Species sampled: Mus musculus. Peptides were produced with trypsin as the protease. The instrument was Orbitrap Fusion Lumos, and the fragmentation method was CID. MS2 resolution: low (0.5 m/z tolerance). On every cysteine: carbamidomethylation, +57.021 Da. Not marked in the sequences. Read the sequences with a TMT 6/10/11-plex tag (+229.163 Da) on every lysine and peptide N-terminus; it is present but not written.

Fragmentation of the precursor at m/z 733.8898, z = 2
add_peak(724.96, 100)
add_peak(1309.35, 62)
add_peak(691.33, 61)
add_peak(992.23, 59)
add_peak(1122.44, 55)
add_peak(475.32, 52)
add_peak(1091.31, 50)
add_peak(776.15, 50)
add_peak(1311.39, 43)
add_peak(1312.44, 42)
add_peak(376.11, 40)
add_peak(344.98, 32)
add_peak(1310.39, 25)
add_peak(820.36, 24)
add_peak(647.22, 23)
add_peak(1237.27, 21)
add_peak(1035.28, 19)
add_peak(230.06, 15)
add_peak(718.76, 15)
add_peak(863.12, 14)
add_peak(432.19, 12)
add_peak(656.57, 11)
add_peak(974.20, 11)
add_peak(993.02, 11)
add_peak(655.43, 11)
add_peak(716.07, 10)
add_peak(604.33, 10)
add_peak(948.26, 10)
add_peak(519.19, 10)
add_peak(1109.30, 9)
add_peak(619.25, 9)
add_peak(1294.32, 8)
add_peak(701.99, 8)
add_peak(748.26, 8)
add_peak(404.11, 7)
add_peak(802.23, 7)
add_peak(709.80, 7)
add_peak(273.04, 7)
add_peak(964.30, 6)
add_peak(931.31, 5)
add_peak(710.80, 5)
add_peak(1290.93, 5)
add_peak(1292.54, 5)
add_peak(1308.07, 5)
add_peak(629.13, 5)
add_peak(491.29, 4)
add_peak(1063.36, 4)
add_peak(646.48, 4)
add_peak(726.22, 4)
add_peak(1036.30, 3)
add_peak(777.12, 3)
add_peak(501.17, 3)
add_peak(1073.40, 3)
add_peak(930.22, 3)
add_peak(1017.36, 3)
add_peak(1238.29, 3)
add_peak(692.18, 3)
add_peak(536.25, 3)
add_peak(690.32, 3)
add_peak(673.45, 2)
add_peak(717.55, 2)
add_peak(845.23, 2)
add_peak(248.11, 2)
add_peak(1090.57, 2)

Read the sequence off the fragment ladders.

Neutral precursor mass: 1465.765 Da, from m/z 733.8898 at charge 2+.

y series, C-terminal residue first, counted from water plus a proton (19.018):
y1 376.11: +357.09 = K(+229.16)
y2 475.32: +99.21 = V
y3 604.33: +129.01 = E
y4 691.33: +87.00 = S
y5 820.36: +129.03 = E
y6 948.26: +127.90 = Q
y7 1035.28: +87.02 = S
y8 1122.44: +87.16 = S
End of the y ladder to MH+: 344.33 = D with the terminal +229.16

Take a proton (1.007) as the start and read the b series from the N-terminus:
b1 344.98: +343.97 = D with the terminal +229.16
b2 432.19: +87.21 = S
b3 519.19: +87.00 = S
b4 647.22: +128.03 = Q
b5 776.15: +128.93 = E
b6 863.12: +86.97 = S
b7 992.23: +129.11 = E
b8 1091.31: +99.08 = V
What remains between the final b ion and the whole peptide (MH+, less water)? 357.45 = K(+229.16)

The match is the peptide DSSQESEVK. Its calculated mass is 1465.767 Da.

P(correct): 99%
Explained peaks: 344.98 = b1; 376.11 = y1; 404.11 = a2; 432.19 = b2; 475.32 = y2; 491.29 = a3; 501.17 = b3-H2O; 519.19 = b3; 604.33 = y3; 619.25 = a4; 629.13 = b4-H2O; 647.22 = b4; 691.33 = y4; 692.18 = y4 M+1; 724.96 = p-H2O(2+); 748.26 = a5; 776.15 = b5; 777.12 = b5 M+1; 802.23 = y5-H2O; 820.36 = y5; 845.23 = b6-H2O; 863.12 = b6; 930.22 = y6-H2O; 931.31 = y6-NH3; 948.26 = y6; 964.30 = a7; 974.20 = b7-H2O; 992.23 = b7; 1017.36 = y7-H2O; 1035.28 = y7; 1036.30 = y7 M+1; 1063.36 = a8; 1073.40 = b8-H2O; 1091.31 = b8; 1122.44 = y8